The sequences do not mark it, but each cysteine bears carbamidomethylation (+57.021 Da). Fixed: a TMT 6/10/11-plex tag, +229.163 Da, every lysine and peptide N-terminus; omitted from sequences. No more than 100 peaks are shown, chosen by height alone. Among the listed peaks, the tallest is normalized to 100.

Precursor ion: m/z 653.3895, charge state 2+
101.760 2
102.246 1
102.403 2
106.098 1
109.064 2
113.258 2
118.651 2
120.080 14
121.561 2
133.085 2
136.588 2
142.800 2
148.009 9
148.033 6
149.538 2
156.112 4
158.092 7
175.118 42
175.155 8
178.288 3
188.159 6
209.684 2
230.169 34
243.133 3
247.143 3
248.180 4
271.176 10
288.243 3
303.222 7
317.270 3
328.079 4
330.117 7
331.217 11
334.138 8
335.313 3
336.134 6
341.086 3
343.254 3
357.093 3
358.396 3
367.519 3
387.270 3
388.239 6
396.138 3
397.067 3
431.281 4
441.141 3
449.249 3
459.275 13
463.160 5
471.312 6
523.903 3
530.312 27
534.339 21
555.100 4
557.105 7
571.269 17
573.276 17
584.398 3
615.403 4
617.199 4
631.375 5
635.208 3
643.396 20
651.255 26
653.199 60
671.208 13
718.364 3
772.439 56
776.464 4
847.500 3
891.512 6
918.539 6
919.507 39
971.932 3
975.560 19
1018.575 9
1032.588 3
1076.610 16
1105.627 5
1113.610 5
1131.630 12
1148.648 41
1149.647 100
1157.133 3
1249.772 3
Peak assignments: 120.08 (Imm-F) | 158.09 (y(1)-17) | 175.12 (y(1)) | 230.17 (whole tag) | 243.13 (internal LE) | 247.14 (internal FV) | 271.18 (y(2)-17) | 303.22 (a(1)) | 331.22 (b(1)) | 387.27 (y(3)) | 388.24 (b(2)) | 431.28 (a(3)) | 459.28 (b(3)) | 530.31 (b(4)) | 534.34 (y(4)) | 615.40 (a(5)) | 643.40 (b(5)) | 772.44 (b(6)) | 776.46 (y(6)) | 847.50 (y(7)) | 891.51 (a(7)) | 918.54 (y(8)) | 919.51 (b(7)) | 975.56 (y(9)) | 1018.58 (b(8))
Proposed peptides:
* TGAALEFVLR (0.99)
PTMs: only the fixed ones; Formula: C57[13C]4H101N14[15N]O16; Mass error: -0.8 ppm; Matched intensity: 43%; Backbone bonds with an ion: 9 of 9; Protein match: Collagen alpha-3(VI) chain (Col6a3, E9PWQ3); Species: Mus musculus

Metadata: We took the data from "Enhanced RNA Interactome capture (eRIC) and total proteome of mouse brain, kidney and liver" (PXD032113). Origin (species): Mus musculus. Experimental condition: strain: C57BL/6J; genotype: wild type. Proteolytic enzyme: trypsin. The peptides were measured on Orbitrap Fusion Lumos.